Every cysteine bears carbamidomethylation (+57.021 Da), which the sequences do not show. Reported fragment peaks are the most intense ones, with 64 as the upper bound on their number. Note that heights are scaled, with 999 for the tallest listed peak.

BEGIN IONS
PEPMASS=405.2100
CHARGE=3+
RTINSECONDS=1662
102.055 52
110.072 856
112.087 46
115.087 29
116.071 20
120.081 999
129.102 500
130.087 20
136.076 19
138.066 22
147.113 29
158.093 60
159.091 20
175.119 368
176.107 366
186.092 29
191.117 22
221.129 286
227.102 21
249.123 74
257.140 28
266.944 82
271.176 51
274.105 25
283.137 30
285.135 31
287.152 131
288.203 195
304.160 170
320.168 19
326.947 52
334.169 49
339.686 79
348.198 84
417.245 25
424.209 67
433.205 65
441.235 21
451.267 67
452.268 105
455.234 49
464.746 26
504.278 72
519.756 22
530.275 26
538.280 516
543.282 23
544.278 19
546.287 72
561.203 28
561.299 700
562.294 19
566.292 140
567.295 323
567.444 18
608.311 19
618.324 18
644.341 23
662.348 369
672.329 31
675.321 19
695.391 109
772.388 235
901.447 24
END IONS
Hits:
1. HFRPELEER via the M+1 peak (prob. 0.90)
2. KFDLGSYDIR (prob. 0.05)
Another sequence also explains some of the peaks.
Modified residues: none
Chemical formula: C53H81N17O16
Matched intensity: 47%
Cleavages seen: 7 of 8
Measured neutral mass: 1212.608 Da (M+1 peak)
Peak annotations (first sequence): 102.055 is immonium E; 110.072 is immonium H; 112.087 is immonium R-NH3; 120.081 is immonium F; 158.093 is y1-NH3; 175.119 is y1; 227.102 is PE internal; 257.140 is a2; 285.135 is b2; 304.160 is y2; 334.169 is b5++; 424.209 is b3-NH3; 433.205 is y3; 441.235 is b3; 455.234 is b7++; 464.746 is y7++; 519.756 is b8++; 530.275 is FRPE internal; 538.280 is b4; 546.287 is y4; 675.321 is y5; 772.388 is y6

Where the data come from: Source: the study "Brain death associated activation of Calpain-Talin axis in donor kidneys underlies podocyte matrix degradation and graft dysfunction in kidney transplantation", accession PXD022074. Sample source (organism): Homo sapiens. Sample details: run type: fraction series; material: kidney cortex biopsy, pooled; fraction: gel slice 13. The sample was digested using trypsin. The instrument used was Q Exactive HF.